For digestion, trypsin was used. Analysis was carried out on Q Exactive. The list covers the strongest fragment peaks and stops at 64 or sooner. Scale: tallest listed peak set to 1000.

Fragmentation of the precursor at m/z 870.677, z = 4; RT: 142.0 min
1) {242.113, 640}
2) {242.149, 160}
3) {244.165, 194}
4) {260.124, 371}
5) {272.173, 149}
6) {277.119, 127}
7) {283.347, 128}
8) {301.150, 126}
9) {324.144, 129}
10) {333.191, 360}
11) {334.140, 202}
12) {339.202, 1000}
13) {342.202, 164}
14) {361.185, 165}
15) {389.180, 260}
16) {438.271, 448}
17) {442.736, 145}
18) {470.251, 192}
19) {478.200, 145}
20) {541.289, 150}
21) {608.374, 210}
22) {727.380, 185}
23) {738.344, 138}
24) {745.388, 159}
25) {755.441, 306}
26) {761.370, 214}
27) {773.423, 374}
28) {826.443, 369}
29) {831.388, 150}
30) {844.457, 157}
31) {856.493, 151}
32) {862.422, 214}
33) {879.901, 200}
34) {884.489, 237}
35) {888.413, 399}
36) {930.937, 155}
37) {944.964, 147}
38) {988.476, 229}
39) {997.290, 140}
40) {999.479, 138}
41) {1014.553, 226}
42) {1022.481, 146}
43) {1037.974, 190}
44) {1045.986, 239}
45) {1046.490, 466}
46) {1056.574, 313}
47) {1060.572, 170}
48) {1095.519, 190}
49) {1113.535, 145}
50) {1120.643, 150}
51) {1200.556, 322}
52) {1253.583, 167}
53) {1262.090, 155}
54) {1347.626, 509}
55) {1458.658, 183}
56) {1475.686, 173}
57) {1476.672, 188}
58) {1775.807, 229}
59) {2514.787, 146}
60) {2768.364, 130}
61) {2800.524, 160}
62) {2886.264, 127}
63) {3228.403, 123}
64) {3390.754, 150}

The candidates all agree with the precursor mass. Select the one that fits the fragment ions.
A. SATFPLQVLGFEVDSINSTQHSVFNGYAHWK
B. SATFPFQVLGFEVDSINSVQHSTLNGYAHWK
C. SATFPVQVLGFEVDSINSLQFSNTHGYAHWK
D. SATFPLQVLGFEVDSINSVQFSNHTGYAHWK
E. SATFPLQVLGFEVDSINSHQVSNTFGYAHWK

SATFPLQVLGFEVDSINSVQFSNHTGYAHWK (D).

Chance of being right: 0.99
Annotated peaks: 242.113 (b3-H2O) | 242.149 (LQ internal) | 260.124 (b3) | 277.119 (FE internal) | 301.150 (NSV internal) | 324.144 (HW internal) | 333.191 (y2) | 334.140 (GFE internal) | 339.202 (PLQ internal) | 389.180 (b4-H2O) | 438.271 (PLQV internal) | 470.251 (y3) | 541.289 (y4) | 608.374 (PLQVLG internal) | 727.380 (b7-H2O) | 738.344 (y12++) | 745.388 (b7) | 761.370 (y6) | 826.443 (b8-H2O) | 831.388 (y14++) | 844.457 (b8) | 862.422 (y7) | 879.901 (y15-NH3++) | 888.413 (y15++) | 944.964 (y16++) | 988.476 (y17++) | 999.479 (y8) | 1014.553 (b10) | 1045.986 (y18++) | 1046.490 (y18++ 13C) | 1095.519 (y19++) | 1113.535 (y9) | 1200.556 (y10) | 1253.583 (y22-NH3++) | 1262.090 (y22++) | 1347.626 (y11) | 1458.658 (y12-NH3) | 1475.686 (y12) | 1775.807 (y15)